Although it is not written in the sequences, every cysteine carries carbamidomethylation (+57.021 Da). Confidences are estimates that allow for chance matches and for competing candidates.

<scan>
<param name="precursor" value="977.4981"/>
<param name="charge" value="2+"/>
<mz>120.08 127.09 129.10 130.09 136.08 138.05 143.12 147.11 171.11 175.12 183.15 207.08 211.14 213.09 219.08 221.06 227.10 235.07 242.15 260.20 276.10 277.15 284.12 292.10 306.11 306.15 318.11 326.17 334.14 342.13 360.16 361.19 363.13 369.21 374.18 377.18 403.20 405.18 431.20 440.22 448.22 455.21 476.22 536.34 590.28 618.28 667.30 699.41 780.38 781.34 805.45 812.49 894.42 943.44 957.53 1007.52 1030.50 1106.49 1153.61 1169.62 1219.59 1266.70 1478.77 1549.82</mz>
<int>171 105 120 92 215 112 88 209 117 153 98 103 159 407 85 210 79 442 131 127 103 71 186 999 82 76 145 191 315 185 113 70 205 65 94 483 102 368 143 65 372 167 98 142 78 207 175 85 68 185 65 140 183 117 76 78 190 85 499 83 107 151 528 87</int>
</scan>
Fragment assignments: y1 at 147.11; y2 at 260.20; y4 at 536.34; y5 at 699.41; y6 at 812.49; y9 at 1153.61; y10 at 1266.70; y12 at 1478.77; y13 at 1549.82; b2 at 235.07; b3 at 292.10; b4 at 405.18; b5 at 476.22; y1-H2O at 129.10; y1-NH3 at 130.09; a2 at 207.08; a4 at 377.18; a5 at 448.22; GLA internal at 242.15; APD internal at 284.12; PDL internal at 326.17; M[Dioxidation]GL internal at 334.14; PED internal at 342.13; LYY internal at 440.22; DLPE internal at 455.21; PEDLY internal at 618.28; PEDLYY internal at 781.34; imm(Y) at 136.08
Hits: {"AM[Dioxidation]GLAPDLPEDLYYLIK": "90%"}
PTMs: dioxidation on M2 | Elemental formula: C90H140N18O28S | Theoretical neutral mass: 1952.9805 Da | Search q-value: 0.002 | Source protein: Small ribosomal subunit protein uS15 (RpS13, Q962R6) | Taxon: Spodoptera frugiperda | Neutral mass: 1952.982 Da | Order not fixed by the main ion series: A1-M2, P6-D7, P9-D11, Y14-L15

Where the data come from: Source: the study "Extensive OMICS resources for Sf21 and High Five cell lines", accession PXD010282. Species in the dataset: Spodoptera frugiperda and Trichoplusia ni. Experimental condition: strain: Sf21; material: cells; extract: tryptic peptides, high pH reversed-phase prefractionated; method: MaxQuant Andromeda peak list, HCD FTMS. The protease used was trypsin. These are deconvoluted peaks, so an ion of higher charge, the precursor included, can appear at its 1+ m/z.